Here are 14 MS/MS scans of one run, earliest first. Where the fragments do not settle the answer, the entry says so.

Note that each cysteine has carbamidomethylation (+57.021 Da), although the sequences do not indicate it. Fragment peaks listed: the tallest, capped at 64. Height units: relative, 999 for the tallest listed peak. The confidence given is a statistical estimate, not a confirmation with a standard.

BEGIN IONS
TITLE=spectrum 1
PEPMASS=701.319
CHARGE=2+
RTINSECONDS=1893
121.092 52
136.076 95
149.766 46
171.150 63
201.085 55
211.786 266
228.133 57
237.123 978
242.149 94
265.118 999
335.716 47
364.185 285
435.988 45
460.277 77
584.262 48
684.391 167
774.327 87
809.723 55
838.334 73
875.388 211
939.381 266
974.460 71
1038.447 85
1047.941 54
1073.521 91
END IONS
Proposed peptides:
* TYVVTGNM(+15.99)GSNDK: high, 90%
Measured neutral mass: 1400.623 Da
Fragment matches:
mz,ion
838.33,y8
939.38,y9
1038.45,y10
265.12,b2
364.19,b3
774.33,y8-CH4SO
875.39,y9-CH4SO
974.46,y10-CH4SO
1073.52,y11-CH4SO
237.12,a2
136.08,immonium Y

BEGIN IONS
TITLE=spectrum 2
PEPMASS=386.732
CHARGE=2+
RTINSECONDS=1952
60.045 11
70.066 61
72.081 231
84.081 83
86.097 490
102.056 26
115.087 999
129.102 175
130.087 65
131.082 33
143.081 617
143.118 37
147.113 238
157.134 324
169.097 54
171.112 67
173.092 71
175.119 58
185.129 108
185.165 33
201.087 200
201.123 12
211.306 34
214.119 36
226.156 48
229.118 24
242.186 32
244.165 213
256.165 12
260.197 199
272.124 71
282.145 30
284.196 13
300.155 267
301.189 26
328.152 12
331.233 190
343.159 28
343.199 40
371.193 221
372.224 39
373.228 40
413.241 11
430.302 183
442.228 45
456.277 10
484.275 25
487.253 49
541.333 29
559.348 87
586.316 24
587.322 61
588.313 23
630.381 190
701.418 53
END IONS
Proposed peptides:
* AAAEVALK: very high, 98%
Measured neutral mass: 771.449 Da
Fragment matches:
mz,ion
147.11,y1
260.20,y2
331.23,y3
430.30,y4
559.35,y5
630.38,y6
701.42,y7
143.08,b2
214.12,b3
343.16,b4
442.23,b5
129.10,y1-H2O
130.09,y1-NH3
242.19,y2-H2O
541.33,y5-H2O
115.09,a2
143.12,internal-VA-CO
157.13,internal-AL-CO
171.11,internal-VA
173.09,internal-AE-CO
185.13,internal-AL
201.09,internal-AE
201.12,internal-EV-CO
229.12,internal-EV
272.12,internal-AAE
282.15,internal-AEV-H2O
284.20,internal-VAL
300.16,internal-AEV
371.19,internal-AAEV
413.24,internal-EVAL
72.08,immonium V
84.08,immonium K-NH3
86.10,immonium L/I
102.06,immonium E

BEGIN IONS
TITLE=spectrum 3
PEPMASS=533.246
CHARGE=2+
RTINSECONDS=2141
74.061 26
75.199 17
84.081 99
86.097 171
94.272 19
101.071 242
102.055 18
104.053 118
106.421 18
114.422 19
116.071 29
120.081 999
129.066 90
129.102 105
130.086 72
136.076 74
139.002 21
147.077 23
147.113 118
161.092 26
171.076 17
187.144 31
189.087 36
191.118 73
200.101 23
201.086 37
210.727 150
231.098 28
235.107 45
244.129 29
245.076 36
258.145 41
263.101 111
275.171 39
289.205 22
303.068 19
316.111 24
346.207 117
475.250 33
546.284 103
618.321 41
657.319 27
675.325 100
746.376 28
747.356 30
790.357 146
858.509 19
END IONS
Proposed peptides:
* GAFDEAEAQK: very high, 99%
Measured neutral mass: 1064.477 Da
Fragment matches:
mz,ion
147.11,y1
275.17,y2
346.21,y3
475.25,y4
546.28,y5
675.33,y6
790.36,y7
129.07,b2
129.10,y1-H2O
130.09,y1-NH3
258.15,y2-NH3
657.32,y6-H2O
101.07,a2
200.10,internal-AQ
201.09,internal-EA
235.11,internal-FD-CO
245.08,internal-DE
263.10,internal-FD
316.11,internal-DEA
84.08,immonium K-NH3
102.06,immonium E
120.08,immonium F

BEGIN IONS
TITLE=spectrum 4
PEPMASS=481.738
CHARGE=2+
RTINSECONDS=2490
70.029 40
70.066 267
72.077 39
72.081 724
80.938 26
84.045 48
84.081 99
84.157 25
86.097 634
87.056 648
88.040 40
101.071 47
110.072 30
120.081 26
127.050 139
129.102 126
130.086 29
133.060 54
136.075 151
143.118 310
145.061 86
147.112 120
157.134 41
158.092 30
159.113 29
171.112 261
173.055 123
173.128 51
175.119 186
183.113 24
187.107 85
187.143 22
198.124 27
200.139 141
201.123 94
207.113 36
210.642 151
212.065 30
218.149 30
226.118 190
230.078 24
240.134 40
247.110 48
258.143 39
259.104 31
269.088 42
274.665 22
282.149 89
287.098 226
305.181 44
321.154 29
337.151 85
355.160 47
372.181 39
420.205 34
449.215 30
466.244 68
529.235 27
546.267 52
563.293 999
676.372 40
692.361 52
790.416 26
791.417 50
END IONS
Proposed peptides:
* GDNLPQYR: high, 90%
Measured neutral mass: 961.461 Da
Fragment matches:
mz,ion
175.12,y1
466.24,y3
563.29,y4
282.15,y4^2+
676.37,y5
790.42,y6
173.06,b2
287.10,b3
158.09,y1-NH3
321.15,y2-NH3
449.22,y3-NH3
546.27,y4-NH3
269.09,b3-H2O
145.06,a2
259.10,a3
198.12,internal-PQ-CO
226.12,internal-PQ
230.08,internal-DN
70.07,immonium P
84.05,immonium Q-NH3
86.10,immonium L/I
87.06,immonium N
88.04,immonium D
101.07,immonium Q
136.08,immonium Y

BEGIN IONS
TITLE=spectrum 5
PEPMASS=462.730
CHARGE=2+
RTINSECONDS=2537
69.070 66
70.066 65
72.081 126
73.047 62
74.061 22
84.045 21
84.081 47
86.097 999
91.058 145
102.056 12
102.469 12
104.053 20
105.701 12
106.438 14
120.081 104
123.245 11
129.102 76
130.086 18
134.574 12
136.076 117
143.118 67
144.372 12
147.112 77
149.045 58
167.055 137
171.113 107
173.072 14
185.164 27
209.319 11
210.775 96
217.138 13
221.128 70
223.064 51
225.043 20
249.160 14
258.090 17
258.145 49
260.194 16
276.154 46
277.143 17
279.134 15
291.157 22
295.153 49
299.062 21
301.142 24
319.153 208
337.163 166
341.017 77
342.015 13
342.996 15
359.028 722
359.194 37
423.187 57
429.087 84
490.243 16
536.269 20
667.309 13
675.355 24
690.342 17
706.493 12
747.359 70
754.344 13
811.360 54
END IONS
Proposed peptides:
* IGSMLM(+15.99)EK: very high, 98%
Measured neutral mass: 923.445 Da
Fragment matches:
mz,ion
147.11,y1
276.15,y2
423.19,y3
536.27,y4
667.31,y5
754.34,y6
811.36,y7
171.11,b2
258.15,b3
129.10,y1-H2O
130.09,y1-NH3
359.19,y3-CH4SO
690.34,y6-CH4SO
747.36,y7-CH4SO
143.12,a2
84.05,immonium E-H2O
84.08,immonium K-NH3
86.10,immonium L/I
102.06,immonium E
104.05,immonium M

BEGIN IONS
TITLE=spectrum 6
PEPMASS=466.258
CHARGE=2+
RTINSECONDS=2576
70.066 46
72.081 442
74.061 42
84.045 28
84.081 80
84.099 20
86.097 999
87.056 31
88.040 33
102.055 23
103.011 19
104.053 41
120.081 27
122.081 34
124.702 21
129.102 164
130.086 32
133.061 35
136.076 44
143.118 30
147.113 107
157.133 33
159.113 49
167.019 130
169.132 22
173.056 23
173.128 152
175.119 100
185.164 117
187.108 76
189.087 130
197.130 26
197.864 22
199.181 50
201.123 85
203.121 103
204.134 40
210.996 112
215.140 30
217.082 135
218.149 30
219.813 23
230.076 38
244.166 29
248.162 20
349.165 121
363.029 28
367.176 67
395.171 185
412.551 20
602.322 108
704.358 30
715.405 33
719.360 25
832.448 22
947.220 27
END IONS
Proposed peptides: unknown
Measured neutral mass: 930.501 Da

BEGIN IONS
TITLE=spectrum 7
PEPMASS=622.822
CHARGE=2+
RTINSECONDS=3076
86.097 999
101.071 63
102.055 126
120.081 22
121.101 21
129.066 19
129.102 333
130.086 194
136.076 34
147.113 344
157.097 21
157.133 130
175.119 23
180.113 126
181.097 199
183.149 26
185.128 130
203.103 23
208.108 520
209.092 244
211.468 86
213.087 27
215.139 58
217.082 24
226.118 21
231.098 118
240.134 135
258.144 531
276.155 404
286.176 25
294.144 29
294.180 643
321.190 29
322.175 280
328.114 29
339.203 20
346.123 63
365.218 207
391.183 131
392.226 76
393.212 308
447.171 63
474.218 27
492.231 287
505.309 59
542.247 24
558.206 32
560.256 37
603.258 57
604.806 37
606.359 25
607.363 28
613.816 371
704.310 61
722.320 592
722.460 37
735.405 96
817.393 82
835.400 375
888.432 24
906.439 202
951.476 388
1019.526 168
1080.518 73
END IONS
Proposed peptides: unknown
Measured neutral mass: 1243.629 Da

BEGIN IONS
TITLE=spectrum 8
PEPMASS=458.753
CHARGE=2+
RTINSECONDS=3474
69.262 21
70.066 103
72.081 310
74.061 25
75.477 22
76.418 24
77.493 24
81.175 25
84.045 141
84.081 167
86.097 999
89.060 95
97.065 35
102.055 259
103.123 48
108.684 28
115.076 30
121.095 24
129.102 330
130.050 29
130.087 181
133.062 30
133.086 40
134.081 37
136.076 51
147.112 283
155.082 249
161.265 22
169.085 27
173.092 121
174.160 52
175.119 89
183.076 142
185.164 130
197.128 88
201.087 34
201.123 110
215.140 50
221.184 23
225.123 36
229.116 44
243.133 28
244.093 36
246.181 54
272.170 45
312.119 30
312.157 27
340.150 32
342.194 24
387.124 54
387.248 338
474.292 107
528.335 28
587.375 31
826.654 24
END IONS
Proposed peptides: unassigned
Measured neutral mass: 915.491 Da

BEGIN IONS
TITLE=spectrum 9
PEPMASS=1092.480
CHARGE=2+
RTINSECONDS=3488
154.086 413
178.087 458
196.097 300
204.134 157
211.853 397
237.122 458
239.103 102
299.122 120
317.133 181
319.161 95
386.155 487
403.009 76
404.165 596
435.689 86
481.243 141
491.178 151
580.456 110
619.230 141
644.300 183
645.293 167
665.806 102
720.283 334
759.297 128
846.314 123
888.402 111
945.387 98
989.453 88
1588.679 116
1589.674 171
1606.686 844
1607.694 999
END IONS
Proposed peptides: none found
Measured neutral mass: 2182.945 Da

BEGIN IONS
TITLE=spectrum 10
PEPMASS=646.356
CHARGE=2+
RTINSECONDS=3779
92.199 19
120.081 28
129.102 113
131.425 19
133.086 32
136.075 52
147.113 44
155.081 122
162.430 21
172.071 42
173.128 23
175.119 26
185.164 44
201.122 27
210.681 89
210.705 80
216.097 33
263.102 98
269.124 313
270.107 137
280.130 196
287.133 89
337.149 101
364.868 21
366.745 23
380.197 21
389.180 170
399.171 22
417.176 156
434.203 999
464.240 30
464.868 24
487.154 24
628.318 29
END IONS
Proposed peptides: no confident match
Measured neutral mass: 1290.697 Da

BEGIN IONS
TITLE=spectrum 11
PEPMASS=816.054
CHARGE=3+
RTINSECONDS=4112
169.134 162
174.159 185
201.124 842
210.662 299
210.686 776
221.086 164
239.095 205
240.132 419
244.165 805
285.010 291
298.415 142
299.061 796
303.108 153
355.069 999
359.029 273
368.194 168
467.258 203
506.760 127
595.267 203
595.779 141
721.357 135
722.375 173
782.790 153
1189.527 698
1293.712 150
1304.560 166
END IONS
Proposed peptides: unassigned
Measured neutral mass: 2445.140 Da

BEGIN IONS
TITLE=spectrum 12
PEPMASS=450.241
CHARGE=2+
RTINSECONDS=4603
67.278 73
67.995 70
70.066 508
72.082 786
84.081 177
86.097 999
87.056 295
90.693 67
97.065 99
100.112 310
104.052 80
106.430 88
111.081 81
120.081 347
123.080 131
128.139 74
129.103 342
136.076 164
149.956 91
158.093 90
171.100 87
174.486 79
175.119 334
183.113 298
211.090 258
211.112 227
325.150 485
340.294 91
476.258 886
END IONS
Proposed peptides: no confident match
Measured neutral mass: 898.467 Da

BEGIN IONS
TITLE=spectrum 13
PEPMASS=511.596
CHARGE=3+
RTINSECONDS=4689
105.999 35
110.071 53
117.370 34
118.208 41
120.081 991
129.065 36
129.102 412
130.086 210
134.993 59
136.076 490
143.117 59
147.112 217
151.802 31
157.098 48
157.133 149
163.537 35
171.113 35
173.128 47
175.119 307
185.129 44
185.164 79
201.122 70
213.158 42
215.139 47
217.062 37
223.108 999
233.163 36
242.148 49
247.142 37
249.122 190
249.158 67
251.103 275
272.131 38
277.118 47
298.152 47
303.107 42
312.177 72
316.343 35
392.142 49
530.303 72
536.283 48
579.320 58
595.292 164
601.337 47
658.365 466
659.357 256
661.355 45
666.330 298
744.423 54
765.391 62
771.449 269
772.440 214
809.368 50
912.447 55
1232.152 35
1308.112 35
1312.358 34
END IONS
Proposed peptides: no confident match
Measured neutral mass: 1531.766 Da

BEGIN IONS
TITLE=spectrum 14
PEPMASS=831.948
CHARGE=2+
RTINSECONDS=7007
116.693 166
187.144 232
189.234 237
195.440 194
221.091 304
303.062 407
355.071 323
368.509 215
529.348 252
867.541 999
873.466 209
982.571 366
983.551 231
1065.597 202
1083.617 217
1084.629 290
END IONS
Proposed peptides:
* YGVLM(+15.99)TDGPLAGLLAR: high, 90%
Measured neutral mass: 1661.881 Da
Fragment matches:
mz,ion
529.35,y5
867.54,y9
982.57,y10
1083.62,y11
221.09,b2
1065.60,y11-H2O
1084.63,y11 iso1

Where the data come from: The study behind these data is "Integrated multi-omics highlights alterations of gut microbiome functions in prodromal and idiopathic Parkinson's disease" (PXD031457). The sample: organism: human gut metagenome; material: feces. Digestion: trypsin. Tandem mass spectra were obtained on Q Exactive HF.